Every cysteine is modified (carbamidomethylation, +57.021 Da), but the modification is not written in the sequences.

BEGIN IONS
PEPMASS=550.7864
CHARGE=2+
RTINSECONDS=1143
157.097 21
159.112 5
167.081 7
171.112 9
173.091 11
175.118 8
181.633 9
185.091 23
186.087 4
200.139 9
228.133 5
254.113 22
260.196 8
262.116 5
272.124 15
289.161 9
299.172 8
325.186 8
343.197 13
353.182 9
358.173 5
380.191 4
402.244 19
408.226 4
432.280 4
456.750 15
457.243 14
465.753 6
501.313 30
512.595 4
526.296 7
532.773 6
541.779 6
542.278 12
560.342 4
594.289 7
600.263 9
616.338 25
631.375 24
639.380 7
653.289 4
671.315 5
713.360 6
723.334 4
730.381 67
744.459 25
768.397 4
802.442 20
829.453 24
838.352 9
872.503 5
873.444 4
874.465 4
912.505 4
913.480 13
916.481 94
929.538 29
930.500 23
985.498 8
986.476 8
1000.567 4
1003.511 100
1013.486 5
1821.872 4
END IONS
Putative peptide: PSSVNDVINR [99%]
Calculated monoisotopic mass: 1099.5622 Da | Precursor mass error: -3.6 ppm | Matched intensity: 59% | Source protein: Vacuolar protein sorting-associated protein 38 (VPS38, Q05919) | Protein's organism: Saccharomyces cerevisiae | Precursor neutral mass: 1099.558 Da
Peak assignments:
1003.511,y9
916.481,y8
730.381,y6
501.313,y4
616.338,y5
829.453,y7
185.091,b2
254.113,b3-H2O
157.097,a2
402.244,y3
272.124,b3
542.278,parent-NH3++
600.263,b6
353.182,b4-H2O
289.161,y2
200.139,int IN-CO
985.498,y9-H2O
175.118,y1
167.081,b2-H2O
541.779,parent-H2O++
713.360,y6-NH3
228.133,int IN

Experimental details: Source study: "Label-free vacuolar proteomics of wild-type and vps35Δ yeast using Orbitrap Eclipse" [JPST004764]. Sample organism: Saccharomyces cerevisiae. Experimental condition: strain: BY4741; material: isolated vacuoles; genotype: vps35 deletion; time: stationary phase. The digesting enzyme was trypsin. Mass spectrometer Orbitrap Eclipse, fragmentation HCD.